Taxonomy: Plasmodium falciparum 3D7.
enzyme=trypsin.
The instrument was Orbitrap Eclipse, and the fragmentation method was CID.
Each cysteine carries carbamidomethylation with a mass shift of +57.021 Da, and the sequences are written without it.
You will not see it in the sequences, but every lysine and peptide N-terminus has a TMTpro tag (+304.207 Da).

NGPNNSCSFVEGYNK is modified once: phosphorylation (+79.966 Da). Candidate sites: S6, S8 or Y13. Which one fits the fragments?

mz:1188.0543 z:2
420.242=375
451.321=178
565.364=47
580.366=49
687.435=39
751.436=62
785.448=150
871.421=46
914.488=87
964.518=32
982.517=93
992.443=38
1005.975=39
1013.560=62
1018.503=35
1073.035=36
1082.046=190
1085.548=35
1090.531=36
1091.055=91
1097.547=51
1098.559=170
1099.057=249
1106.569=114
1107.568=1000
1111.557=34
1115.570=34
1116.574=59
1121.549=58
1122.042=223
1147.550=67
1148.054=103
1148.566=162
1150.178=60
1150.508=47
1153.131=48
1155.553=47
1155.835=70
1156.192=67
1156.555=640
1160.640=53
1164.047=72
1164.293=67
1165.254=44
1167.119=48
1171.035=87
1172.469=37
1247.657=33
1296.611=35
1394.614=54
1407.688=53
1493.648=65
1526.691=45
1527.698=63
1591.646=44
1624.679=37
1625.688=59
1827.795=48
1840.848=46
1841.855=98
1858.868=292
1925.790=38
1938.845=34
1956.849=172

Site: S6. Peptide: NGPNNS(ph)CSFVEGYNK. S6 accounts for y8 at 1247.657 and y9 at 1407.688, which S8 cannot do. Agreement with y4 at 785.448, y5 at 914.488 and y6 at 1013.560 is found for S6 but not for Y13.

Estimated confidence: very likely, 95%
Labelled peaks: {"y1": 451.321, "y2": 565.364, "y4": 785.448, "y5": 914.488, "y6": 1013.560, "y7": 1160.640, "y8": 1247.657, "y9": 1407.688, "y14-H3PO4": 1858.868, "y14-H2O": 1938.845, "y14": 1956.849}